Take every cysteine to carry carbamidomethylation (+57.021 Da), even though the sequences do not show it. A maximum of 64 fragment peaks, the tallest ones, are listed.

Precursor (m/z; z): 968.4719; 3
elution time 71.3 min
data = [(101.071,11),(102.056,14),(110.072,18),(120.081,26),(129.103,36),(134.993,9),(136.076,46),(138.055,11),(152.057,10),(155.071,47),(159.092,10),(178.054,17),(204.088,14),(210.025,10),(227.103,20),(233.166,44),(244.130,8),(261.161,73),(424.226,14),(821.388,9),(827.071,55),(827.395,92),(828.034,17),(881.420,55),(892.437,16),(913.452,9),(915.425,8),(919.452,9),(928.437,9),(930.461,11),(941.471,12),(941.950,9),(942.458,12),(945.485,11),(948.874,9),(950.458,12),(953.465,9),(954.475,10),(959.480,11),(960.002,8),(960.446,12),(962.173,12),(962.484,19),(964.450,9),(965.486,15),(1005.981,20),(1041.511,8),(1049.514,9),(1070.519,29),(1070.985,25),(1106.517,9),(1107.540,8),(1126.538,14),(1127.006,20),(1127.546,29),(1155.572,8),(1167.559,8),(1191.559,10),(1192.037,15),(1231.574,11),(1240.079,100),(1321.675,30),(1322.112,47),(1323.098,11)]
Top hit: IFYPEIEEVQALDDTERGSGGFGSTGK via the M+1 peak (0.30); alternatively IFYPEIEEVQ(+0.98)ALDDTERGSGGFGSTGK (0.25)
A deamidated peptide is hard to tell from a heavier isotope of the unmodified one.
Annotated peaks under the best match:
| m/z | ion |
|---|---|
| 1005.981 | y20^2+ |
| 1191.559 | y23^2+ +EIE |
| 1240.079 | y24^2+ +P |
| 881.420 | y25^3+ +Y |
| 261.161 | b2 +IF |
| 424.226 | b3 +Y |
| 892.437 | b7 |
| 129.103 | y1-H2O |
| 1231.574 | b10-NH3 |
| 233.166 | a2 |
| 101.071 | imm(Q) |
| 102.056 | imm(E) |
| 120.081 | imm(F) |
| 136.076 | imm(Y) |

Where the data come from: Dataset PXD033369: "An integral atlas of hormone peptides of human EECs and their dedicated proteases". Source organism: Homo sapiens. Human ileum-derived organoids with doxycycline-inducible NEUROG3 were differentiated into enteroendocrine cells to study prohormone processing. CRISPR-Cas9 knockouts of hormone-processing proteases (PCSK1, PCSK2, PCSK1/PCSK2, CPE, CPB1 and others) were compared with parental and wild-type sibling clones by peptidomics of intracellular lysates and stimulated secretomes, in technical triplicates. The sample: genotype: PCSK1 knockout. Cleaved with trypsin. Acquisition instrument: Orbitrap Exploris 480.